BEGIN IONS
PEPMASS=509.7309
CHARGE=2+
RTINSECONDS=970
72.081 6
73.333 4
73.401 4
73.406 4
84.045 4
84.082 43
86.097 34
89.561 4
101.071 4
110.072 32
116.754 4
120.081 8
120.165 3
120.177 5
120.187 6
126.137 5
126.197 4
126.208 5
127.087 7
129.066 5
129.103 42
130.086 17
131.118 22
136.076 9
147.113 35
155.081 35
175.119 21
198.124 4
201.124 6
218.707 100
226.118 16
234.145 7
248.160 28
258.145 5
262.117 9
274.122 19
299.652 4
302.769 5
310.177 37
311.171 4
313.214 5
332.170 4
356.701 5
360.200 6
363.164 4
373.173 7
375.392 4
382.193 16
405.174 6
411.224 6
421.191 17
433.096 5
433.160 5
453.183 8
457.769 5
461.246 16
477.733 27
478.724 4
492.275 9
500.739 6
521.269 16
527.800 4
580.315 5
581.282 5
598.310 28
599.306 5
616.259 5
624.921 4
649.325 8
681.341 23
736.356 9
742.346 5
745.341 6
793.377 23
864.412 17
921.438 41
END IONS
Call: LC[Carbamidomethyl]M[Oxidation]HTANR 0.99
Formula: C39H67N15O13S2
Precursor error: -1.2 ppm
Bond coverage: 6 of 7
From protein: acetyl-CoA C-acyltransferase (Mtpbeta, O77466)
Position in protein: 428-435
Organism: Drosophila melanogaster
Stretches of unproven order: A6-N7
Peak assignments:
imm(L/I): 86.10
imm(H): 110.07
y1: 175.12
b2: 274.12
y5^2: 299.65
y3: 360.20
y6^2: 373.17
y7-CH4SO^2: 421.19
y7^2: 453.18
y4: 461.25
parent-CH4SO^2: 477.73
y5-NH3: 581.28
y5: 598.31
y6-CH4SO: 681.34
y6: 745.34

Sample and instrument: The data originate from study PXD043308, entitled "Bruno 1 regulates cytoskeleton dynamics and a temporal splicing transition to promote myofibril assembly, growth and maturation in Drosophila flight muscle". Species sampled: Drosophila melanogaster. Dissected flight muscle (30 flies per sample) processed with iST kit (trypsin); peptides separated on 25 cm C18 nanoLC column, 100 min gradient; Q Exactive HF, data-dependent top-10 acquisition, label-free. Sample conditions: material: flight muscle. The proteins had been digested by trypsin. Tandem mass spectra were obtained on Q Exactive HF by means of HCD fragmentation.